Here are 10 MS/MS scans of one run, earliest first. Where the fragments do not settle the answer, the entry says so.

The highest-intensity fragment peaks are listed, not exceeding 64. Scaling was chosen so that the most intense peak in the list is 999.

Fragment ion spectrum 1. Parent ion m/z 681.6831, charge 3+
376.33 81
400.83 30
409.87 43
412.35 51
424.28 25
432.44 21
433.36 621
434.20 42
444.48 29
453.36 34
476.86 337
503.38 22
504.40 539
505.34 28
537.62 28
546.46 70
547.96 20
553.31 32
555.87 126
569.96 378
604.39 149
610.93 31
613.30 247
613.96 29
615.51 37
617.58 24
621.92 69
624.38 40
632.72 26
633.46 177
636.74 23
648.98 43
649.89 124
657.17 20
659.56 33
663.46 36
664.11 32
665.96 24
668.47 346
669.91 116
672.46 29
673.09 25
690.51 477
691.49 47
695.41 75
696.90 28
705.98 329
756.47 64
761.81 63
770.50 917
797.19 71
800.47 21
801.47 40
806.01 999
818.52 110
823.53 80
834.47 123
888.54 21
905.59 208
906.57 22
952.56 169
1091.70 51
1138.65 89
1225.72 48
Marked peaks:
* 376.33 = y1 +K(+229.16)
* 433.36 = y2 +G
* 504.40 = y3 +A
* 633.46 = y4 +E
* 690.51 = y5 +G
* 818.52 = y6 +Q
* 409.87 = y6 2+
* 905.59 = y7 +S
* 453.36 = y7 2+
* 1091.70 = y8 +W
* 546.46 = y8 2+
* 610.93 = y9 2+ +E
* 424.28 = b2 +(+229.16)-GH
* 553.31 = b3 +E
* 624.38 = b4 +A
* 695.41 = b5 +A
* 823.53 = b6 +Q
* 412.35 = b6 2+
* 952.56 = b7 +E
* 476.86 = b7 2+
* 1138.65 = b8 +W
* 569.96 = b8 2+
* 1225.72 = b9 +S
* 613.30 = b9 2+
* 705.98 = b11 2+ +QG
* 770.50 = b12 2+ +E
* 806.01 = b13 2+ +A
* 834.47 = b14 2+ +G
* 615.51 = y4-H2O
* 672.46 = y5-H2O
* 888.54 = y7-NH3
* 604.39 = b9-H2O 2+
* 668.47 = b10-H2O 2+
* 434.20 = y2 iso1
* 505.34 = y3 iso1
* 691.49 = y5 iso1
* 906.57 = y7 iso1
Rank 1: (+229.16)-GHEAAQEWSQGEAGK(+229.16)
Estimated confidence: 99%
Precursor mass error: +2.5 ppm; Backbone bonds with an ion: 13 of 14; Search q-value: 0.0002; Protein's organism: Homo sapiens; Precursor neutral mass: 2042.027 Da; Order not fixed by the main ion series: G1-H2

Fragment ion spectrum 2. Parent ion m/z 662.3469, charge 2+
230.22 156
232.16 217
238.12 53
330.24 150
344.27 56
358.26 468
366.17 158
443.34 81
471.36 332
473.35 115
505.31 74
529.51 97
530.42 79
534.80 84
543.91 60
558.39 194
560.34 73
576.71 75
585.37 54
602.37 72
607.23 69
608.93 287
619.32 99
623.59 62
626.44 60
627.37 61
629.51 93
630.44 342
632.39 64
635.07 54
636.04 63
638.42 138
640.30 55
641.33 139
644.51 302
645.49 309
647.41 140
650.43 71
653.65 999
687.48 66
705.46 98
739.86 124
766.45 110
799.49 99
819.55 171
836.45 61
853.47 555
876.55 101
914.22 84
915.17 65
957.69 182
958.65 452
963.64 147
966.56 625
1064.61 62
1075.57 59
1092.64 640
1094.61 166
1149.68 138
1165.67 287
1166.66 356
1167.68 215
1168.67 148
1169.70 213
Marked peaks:
* 232.16 = y2 +GR
* 505.31 = y5 +GSE
* 619.32 = y6 +N
* 766.45 = y7 +F
* 853.47 = y8 +S
* 966.56 = y9 +I
* 358.26 = b1 +(+229.16)-Q
* 471.36 = b2 +I
* 558.39 = b3 +S
* 705.46 = b4 +F
* 819.55 = b5 +N
* 876.55 = b6 +G
* 963.64 = b7 +S
* 1092.64 = b8 +E
* 1149.68 = b9 +G
* 344.27 = y3-NH3
* 602.37 = y6-NH3
* 836.45 = y8-NH3
* 687.48 = b4-H2O
* 1075.57 = b8-NH3
* 330.24 = a1
* 443.34 = a2
* 1064.61 = a8
* 653.65 = precursor-H2O 2+
Rank 1: (+229.16)-QISFNGSEGR
Estimated confidence: 99%
Precursor mass error: +0.8 ppm; Backbone bonds with an ion: 9 of 9; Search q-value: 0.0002; Protein's organism: Homo sapiens; Precursor neutral mass: 1322.679 Da; Order not fixed by the main ion series: none

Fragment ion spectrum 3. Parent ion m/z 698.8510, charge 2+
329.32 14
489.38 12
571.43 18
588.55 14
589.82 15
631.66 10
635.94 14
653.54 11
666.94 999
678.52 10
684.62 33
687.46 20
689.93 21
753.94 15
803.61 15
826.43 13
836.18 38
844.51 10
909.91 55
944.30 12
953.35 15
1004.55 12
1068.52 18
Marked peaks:
* 844.51 = b5
* 689.93 = precursor-H2O 2+
Rank 1: (+229.16)-VLEC(+57.02)LM(+15.99)AC(+57.02)R
Estimated confidence: 90%
Precursor mass error: -0.1 ppm; Backbone bonds with an ion: 1 of 8; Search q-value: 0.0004; Protein's organism: Homo sapiens; Precursor neutral mass: 1395.687 Da; Order not fixed by the main ion series: V1-L5, M6-R9

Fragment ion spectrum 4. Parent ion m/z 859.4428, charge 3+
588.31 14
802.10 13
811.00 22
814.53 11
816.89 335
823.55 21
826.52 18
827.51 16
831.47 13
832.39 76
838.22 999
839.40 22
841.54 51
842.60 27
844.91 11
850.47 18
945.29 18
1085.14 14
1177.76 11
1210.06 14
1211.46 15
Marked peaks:
* 838.22 = y12 2+
Rank 1: (+229.16)-NTM(+15.99)YM(+15.99)QNTVSLEEELRK(+229.16)
Estimated confidence: 60%
Runners-up: something else (prob. 40%)
Precursor neutral mass: 2575.307 Da

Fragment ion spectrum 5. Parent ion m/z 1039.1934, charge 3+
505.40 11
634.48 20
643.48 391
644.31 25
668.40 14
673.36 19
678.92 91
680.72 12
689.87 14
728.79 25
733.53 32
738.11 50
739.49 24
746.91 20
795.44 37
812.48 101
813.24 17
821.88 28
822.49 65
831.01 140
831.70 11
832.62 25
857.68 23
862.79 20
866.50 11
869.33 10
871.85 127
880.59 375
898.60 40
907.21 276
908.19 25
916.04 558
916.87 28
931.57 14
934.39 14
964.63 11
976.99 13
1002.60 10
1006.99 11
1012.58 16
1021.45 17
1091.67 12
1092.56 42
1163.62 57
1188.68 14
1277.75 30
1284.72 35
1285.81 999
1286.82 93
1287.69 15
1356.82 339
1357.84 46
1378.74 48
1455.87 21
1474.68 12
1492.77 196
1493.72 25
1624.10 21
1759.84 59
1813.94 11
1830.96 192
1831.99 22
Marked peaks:
* 505.40 = y2 +EK(+229.16)
* 634.48 = y3 +E
* 733.53 = y4 +V
* 832.62 = y5 +V
* 1285.81 = y9
* 643.48 = y9 2+
* 1356.82 = y10 +A
* 678.92 = y10 2+
* 1455.87 = y11 +V
* 728.79 = y11 2+
* 1624.10 = y13 +PA
* 812.48 = y13 2+
* 1092.56 = b9
* 1163.62 = b10 +A
* 1378.74 = b12 +NT
* 1492.77 = b13 +N
* 746.91 = b13 2+
* 795.44 = b14 2+ +P
* 831.01 = b15 2+ +A
* 1759.84 = b16 +V
* 880.59 = b16 2+
* 1830.96 = b17 +A
* 916.04 = b17 2+
* 738.11 = b13-H2O 2+
* 821.88 = b15-H2O 2+
* 907.21 = b17-H2O 2+
* 1357.84 = y10 iso1
* 1493.72 = b13 iso1
* 1831.99 = b17 iso1
Rank 1: (+229.16)-EGQESSSSAANTNPAVAPPC(+57.02)VVVEEK(+229.16)
Estimated confidence: 99%
Precursor mass error: +1.2 ppm; Backbone bonds with an ion: 12 of 25; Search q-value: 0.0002; Protein's organism: Homo sapiens; Precursor neutral mass: 3114.558 Da; Order not fixed by the main ion series: E1-A9, N11-T12, P18-V21, E25-K26

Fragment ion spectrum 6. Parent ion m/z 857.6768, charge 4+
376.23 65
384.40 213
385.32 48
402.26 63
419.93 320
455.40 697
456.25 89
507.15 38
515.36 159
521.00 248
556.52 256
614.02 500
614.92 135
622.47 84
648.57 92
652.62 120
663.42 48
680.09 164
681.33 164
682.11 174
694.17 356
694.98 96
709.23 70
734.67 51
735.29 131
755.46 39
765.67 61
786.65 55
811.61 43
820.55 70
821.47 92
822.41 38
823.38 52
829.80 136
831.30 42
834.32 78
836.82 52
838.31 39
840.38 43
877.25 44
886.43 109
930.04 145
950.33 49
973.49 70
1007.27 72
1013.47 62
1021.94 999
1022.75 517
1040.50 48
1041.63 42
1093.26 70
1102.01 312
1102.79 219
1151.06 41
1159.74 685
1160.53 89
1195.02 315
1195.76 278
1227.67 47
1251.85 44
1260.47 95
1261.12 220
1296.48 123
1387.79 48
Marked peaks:
* 376.23 = y1 +K(+229.16)
* 1021.94 = y17 2+
* 1102.01 = y18 2+ +C(+57.02)
* 1195.02 = y20 2+ +AD
* 1260.47 = y21 2+ +M
* 402.26 = b2 +(+229.16)-TA
* 515.36 = b3 +L
* 384.40 = b5 2+ +HD
* 838.31 = b6 +A
* 419.93 = b6 2+
* 455.40 = b7 2+ +A
* 1040.50 = b8 +M
* 521.00 = b8 2+
* 556.52 = b9 2+ +A
* 614.02 = b10 2+ +D
* 694.17 = b11 2+ +C(+57.02)
* 652.62 = y10 2+ or b4
* 829.80 = b14 2+ or y13 2+
Rank 1: (+229.16)-TALHDAAMADC(+57.02)PSSIQLLC(+57.02)DH(+15.99)GASVNAK(+229.16)
Estimated confidence: 75%
Runners-up: (+229.16)-TALHDAAM(+15.99)ADC(+57.02)PSSIQLLC(+57.02)DHGASVNAK(+229.16) (prob. 15%); (+229.16)-TALHDAAMADC(+57.02)P(+15.99)SSIQLLC(+57.02)DHGASVNAK(+229.16) (prob. 10%)
Protein's organism: Homo sapiens; Precursor neutral mass: 3426.678 Da

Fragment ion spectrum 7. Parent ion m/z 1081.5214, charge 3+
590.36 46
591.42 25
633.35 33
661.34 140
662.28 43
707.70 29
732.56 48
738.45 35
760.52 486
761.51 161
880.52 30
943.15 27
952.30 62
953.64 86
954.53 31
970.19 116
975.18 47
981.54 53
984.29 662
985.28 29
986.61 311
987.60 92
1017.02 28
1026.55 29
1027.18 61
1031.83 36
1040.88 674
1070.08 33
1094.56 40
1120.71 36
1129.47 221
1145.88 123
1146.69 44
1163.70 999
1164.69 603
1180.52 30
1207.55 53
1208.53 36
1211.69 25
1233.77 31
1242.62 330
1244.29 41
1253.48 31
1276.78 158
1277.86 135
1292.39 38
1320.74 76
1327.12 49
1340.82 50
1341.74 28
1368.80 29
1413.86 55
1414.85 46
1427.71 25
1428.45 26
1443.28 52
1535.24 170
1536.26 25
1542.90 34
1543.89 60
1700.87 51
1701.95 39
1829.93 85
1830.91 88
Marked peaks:
* 738.45 = y6
* 953.64 = y8 +SQ
* 1163.70 = y10 +PL
* 1276.78 = y11 +L
* 1413.86 = y12 +H
* 1542.90 = y13 +E
* 952.30 = y17 2+
* 1129.47 = y20 2+ +PQE
* 590.36 = b3 +(+229.16)-EAC(+57.02)
* 661.34 = b4 +A
* 760.52 = b5 +V
* 986.61 = b7 +PE
* 1211.69 = b9 +PQ
* 1340.82 = b10 +E
* 1700.87 = b14
* 1829.93 = b15 +E
* 984.29 = b16 2+ +H
* 1040.88 = b17 2+ +L
* 1145.88 = b19 2+ +PL
* 943.15 = y17-H2O 2+
* 1244.29 = b21-H2O 2+
* 662.28 = b4 iso1
* 761.51 = b5 iso1
* 954.53 = y8 iso1
* 987.60 = b7 iso1
* 1164.69 = y10 iso1
* 1277.86 = y11 iso1
* 1341.74 = b10 iso1
* 1414.85 = y12 iso1
* 1701.95 = b14 iso1
* 1830.91 = b15 iso1
Rank 1: (+229.16)-EAC(+57.02)AVPEPQESGSEEHLPLSQFTTVDR
Estimated confidence: 99%
Precursor mass error: +0.7 ppm; Backbone bonds with an ion: 12 of 26; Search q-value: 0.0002; Protein's organism: Homo sapiens; Precursor neutral mass: 3241.542 Da; Order not fixed by the main ion series: E1-C3, P6-E7, P8-Q9, S11-E14, P18-L19, S20-Q21, F22-R27

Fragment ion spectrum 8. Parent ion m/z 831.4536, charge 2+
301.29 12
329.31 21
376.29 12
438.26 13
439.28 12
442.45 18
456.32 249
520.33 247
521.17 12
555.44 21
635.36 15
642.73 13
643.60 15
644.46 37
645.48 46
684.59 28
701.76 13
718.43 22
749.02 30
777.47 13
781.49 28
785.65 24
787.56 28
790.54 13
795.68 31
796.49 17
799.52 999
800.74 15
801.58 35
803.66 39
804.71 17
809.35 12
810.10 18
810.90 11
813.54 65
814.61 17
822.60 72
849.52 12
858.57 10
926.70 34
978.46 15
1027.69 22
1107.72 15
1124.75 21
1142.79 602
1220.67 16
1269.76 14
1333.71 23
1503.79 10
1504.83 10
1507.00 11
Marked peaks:
* 520.33 = y4
* 635.36 = y5 +D
* 1333.71 = y11
* 329.31 = b1 +(+229.16)-V
* 555.44 = b3 +LL
* 684.59 = b4 +E
* 813.54 = b5 +E
* 926.70 = b6 +L
* 1027.69 = b7 +T
* 1142.79 = b8 +D
* 718.43 = y6-H2O
* 795.68 = b5-H2O
* 1124.75 = b8-H2O
* 785.65 = a5
* 822.60 = precursor-H2O 2+
* 521.17 = y4 iso1
* 796.49 = b5-H2O iso1
* 814.61 = b5 iso1
Rank 1: (+229.16)-VLLEELTDPTM(+15.99)R
Estimated confidence: 99%
Precursor mass error: +1.1 ppm; Backbone bonds with an ion: 7 of 11; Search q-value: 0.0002; Protein's organism: Homo sapiens; Precursor neutral mass: 1660.893 Da; Order not fixed by the main ion series: P9-R12

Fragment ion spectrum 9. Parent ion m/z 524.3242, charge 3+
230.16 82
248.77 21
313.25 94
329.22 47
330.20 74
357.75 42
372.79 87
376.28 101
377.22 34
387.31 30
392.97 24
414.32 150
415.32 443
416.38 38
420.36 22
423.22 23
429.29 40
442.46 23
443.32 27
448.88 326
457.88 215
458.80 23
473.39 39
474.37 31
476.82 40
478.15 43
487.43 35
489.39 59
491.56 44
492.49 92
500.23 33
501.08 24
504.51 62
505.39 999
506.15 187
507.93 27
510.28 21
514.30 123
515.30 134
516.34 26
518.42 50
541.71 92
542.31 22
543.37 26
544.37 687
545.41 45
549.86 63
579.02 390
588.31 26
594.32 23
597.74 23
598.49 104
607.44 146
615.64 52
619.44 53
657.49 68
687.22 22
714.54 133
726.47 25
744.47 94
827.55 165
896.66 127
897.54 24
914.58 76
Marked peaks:
* 376.28 = y1 +K(+229.16)
* 473.39 = y2 +P
* 714.54 = y4 +QL
* 914.58 = y6 +EA
* 457.88 = y6 2+
* 514.30 = y7 2+ +L
* 544.37 = b3 +(+229.16)-VSQ
* 657.49 = b4 +L
* 429.29 = b6 2+ +EA
* 549.86 = b8 2+ +QL
* 598.49 = b9 2+ +P
* 448.88 = y6-H2O 2+
* 505.39 = y7-H2O 2+
* 377.22 = y1 iso1
* 545.41 = b3 iso1
Rank 1: (+229.16)-VSQLEAQLPK(+229.16)
Estimated confidence: 98%
Precursor mass error: +0.8 ppm; Backbone bonds with an ion: 5 of 9; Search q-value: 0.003; Protein's organism: Homo sapiens; Precursor neutral mass: 1569.951 Da; Order not fixed by the main ion series: V1-Q3, E5-A6, Q7-L8

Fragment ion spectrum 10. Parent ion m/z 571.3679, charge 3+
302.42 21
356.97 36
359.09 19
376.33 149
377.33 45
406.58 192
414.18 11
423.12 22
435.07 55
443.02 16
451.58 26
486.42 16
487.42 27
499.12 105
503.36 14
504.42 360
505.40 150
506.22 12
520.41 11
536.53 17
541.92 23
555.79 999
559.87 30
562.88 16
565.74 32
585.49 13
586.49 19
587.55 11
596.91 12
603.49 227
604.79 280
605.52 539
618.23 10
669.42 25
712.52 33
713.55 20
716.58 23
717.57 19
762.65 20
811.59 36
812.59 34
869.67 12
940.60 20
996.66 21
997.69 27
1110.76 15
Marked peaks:
* 376.33 = y1 +K(+229.16)
* 504.42 = y2 +Q
* 603.49 = y3 +V
* 302.42 = y3 2+
* 716.58 = y4 +L
* 451.58 = y6 2+ +GQ
* 712.52 = b5
* 811.59 = b6 +V
* 406.58 = b6 2+
* 435.07 = b7 2+ +G
* 996.66 = b8 +Q
* 499.12 = b8 2+
* 555.79 = b9 2+ +L
* 604.79 = b10 2+ +V
* 487.42 = y2-NH3
* 377.33 = y1 iso1
* 505.40 = y2 iso1
* 713.55 = b5 iso1
Rank 1: (+229.16)-AVLQAVGQLVQK(+229.16)
Estimated confidence: 99%
Precursor mass error: +3.3 ppm; Backbone bonds with an ion: 7 of 11; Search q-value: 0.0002; Protein's organism: Homo sapiens; Precursor neutral mass: 1711.082 Da; Order not fixed by the main ion series: A1-A5

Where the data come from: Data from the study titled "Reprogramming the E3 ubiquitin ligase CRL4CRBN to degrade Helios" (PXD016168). The sample was prepared from Homo sapiens. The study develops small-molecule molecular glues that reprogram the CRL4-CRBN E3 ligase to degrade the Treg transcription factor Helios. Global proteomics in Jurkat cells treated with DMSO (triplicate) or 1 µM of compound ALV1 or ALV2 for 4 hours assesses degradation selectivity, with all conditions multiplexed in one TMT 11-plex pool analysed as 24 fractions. Experimental condition: run type: fraction series; strain: Jurkat; material: cells; health: T-cell acute lymphoblastic leukemia cell line; time: 4 hours; tmt channels: vehicle (DMSO) x3, ALV1 1 µM, ALV2 1 µM; fraction: 20. Enzyme: trypsin. Which instrument and fragmentation? Orbitrap Fusion Lumos and CID. Low-resolution MS/MS; allow 0.5 m/z on fragment masses.